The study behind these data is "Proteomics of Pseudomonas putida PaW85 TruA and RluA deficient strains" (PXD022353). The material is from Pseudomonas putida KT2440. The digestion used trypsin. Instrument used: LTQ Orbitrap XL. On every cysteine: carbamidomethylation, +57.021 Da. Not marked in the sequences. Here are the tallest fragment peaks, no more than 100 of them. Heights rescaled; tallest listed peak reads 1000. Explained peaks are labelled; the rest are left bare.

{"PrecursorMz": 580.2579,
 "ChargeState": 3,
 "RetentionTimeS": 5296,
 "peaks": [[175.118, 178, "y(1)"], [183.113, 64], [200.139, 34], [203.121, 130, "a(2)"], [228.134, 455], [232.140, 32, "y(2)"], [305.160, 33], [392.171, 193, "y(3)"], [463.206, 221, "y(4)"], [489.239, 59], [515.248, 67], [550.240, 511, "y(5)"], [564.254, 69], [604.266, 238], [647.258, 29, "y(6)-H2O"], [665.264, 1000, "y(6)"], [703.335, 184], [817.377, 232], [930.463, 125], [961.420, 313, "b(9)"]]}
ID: MVTHFSSNGLDSACGR
Est. probability: 99%
Mods: only the fixed ones
Elemental formula: C70H111N23O25S2
Monoisotopic mass: 1737.7563 Da
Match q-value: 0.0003
Measured neutral mass: 1737.752 Da